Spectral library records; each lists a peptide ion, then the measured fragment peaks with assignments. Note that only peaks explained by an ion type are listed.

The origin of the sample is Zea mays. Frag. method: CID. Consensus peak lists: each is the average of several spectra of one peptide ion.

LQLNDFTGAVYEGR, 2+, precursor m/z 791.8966
(242.146,30) b2
(355.226,26) b3
(361.176,12) y3
(469.273,13) b4
(524.239,59) y4
(567.271,15) b5-NH3
(584.295,28) b5
(623.305,31) y5
(671.316,27) y12++
(694.344,36) y6
(726.337,17) y13-H2O++
(726.841,20) y13-NH3++
(731.361,16) b6
(735.345,20) y13++
(751.366,95) y7
(782.881,12) precursor-H2O++
(783.375,32) precursor-NH3++
(815.391,15) b7-NH3
(832.412,15) b7
(852.409,100) y8
(999.478,52) y9
(1114.500,34) y10
(1228.544,61) y11
(1341.630,36) y12
(1342.627,37) y12 M+1
P(correct): 99%

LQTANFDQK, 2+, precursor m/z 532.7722
(225.118,2) b2-NH3
(242.145,8) b2
(257.155,3) y2-H2O
(275.165,8) y2
(325.181,3) b3-H2O
(343.186,3) b3
(372.182,3) y3-H2O
(373.168,2) y3-NH3
(390.190,6) y3
(434.192,2) TANF internal
(448.172,2) ANFD internal
(467.214,7) y8-H2O++
(476.221,3) y8++
(505.195,2) NFDQ internal
(519.246,1) y4-H2O
(520.226,2) y4-NH3
(523.763,1) precursor-H2O++
(524.256,6) precursor-NH3++
(537.255,15) y4
(634.274,8) y5-NH3
(651.298,25) y5
(705.306,4) y6-NH3
(722.338,30) y6
(805.371,3) y7-H2O
(806.359,8) y7-NH3
(823.383,100) y7
(933.428,5) y8-H2O
(934.414,26) y8-NH3
(951.436,14) y8
P(correct): 99%

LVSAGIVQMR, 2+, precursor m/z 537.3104
(185.162,1) a2
(213.156,2) b2
(282.175,2) b3-H2O
(300.186,2) b3
(306.153,1) y2
(329.176,2) SAGI internal
(410.233,1) b5-H2O
(417.185,2) y3-NH3
(434.211,4) y3
(516.250,1) y4-NH3
(533.278,16) y4
(646.360,7) y5
(686.355,1) y6-NH3
(703.381,33) y6
(774.418,19) y7
(843.439,3) y8-H2O
(844.428,3) y8-NH3
(861.449,100) y8
(960.516,9) y9
P(correct): 99%